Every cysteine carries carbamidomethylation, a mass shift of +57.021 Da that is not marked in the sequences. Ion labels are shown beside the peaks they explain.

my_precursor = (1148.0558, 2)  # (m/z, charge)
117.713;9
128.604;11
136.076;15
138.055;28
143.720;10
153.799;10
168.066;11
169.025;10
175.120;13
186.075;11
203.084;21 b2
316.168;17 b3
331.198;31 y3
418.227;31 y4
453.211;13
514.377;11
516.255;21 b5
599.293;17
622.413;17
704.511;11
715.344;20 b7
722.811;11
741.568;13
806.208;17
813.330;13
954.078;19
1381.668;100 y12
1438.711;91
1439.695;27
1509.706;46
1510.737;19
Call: AMLAEQAAAGPPQEQQQQSPSK (0.90)
Formula: C95H155N29O35S
Calculated mass: 2294.0961 Da
Precursor error: +0.4 ppm
Bonds covered: 7 of 21
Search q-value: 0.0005
Protein: non-specific serine/threonine protein kinase (Tb03.3K10.210, Q57V67)
Protein positions: 348-369
Species: Trypanosoma brucei
Measured neutral mass: 2294.097 Da

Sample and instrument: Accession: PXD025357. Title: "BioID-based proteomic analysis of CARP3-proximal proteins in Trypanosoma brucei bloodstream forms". The material is from Trypanosoma brucei. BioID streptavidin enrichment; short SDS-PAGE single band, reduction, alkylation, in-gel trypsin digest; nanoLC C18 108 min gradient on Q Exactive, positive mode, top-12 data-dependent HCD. Sample details: material: cells; time: bloodstream form. Digestion enzyme: trypsin. MS instrument: Q Exactive. These are deconvoluted peaks, so an ion of higher charge, the precursor included, can appear at its 1+ m/z.